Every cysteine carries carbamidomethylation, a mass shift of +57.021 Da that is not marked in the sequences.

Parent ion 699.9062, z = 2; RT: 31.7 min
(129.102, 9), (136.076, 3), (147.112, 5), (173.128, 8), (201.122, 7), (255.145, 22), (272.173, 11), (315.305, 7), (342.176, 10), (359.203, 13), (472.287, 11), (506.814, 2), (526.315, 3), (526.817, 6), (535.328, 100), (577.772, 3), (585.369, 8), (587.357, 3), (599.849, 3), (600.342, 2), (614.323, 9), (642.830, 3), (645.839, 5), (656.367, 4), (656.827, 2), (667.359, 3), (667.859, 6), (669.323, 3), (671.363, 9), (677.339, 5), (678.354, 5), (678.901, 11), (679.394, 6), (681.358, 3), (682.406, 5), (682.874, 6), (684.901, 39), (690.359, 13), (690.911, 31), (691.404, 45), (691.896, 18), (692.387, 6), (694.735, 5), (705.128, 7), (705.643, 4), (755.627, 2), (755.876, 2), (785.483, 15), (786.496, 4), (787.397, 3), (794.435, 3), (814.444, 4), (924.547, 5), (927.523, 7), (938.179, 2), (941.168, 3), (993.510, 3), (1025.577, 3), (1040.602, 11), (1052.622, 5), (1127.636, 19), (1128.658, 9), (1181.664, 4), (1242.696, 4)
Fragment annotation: y2 (272.173) | y3 (359.203) | y4 (472.287) | y5 (585.369) | y7 (785.483) | y9^2 (535.328) | y10^2 (599.849) | b2 (201.122) | b5 (614.323) | b7 (814.444) | b8 (927.523) | b9 (1040.602) | b10 (1127.636) | y2-NH3 (255.145) | y3-NH3 (342.176) | y8-NH3 (924.547) | y9-NH3 (1052.622) | y9-H2O^2 (526.315) | y9-NH3^2 (526.817) | y10-NH3 (1181.664) | a2 (173.128) | parent-H2O^2 (690.911)
Candidate: SLEQRSLILSPR - very high, 99%
Molecular formula: C60H107N19O19
Bond coverage: 7 of 11
Neutral mass: 1397.798 Da
Order not fixed by the main ion series: S1-L2, Q4-R5, S6-L7, P11-R12

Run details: The sample: run type: standard. Precursor fragmentation: HCD. Origin: chemical peptide synthesis.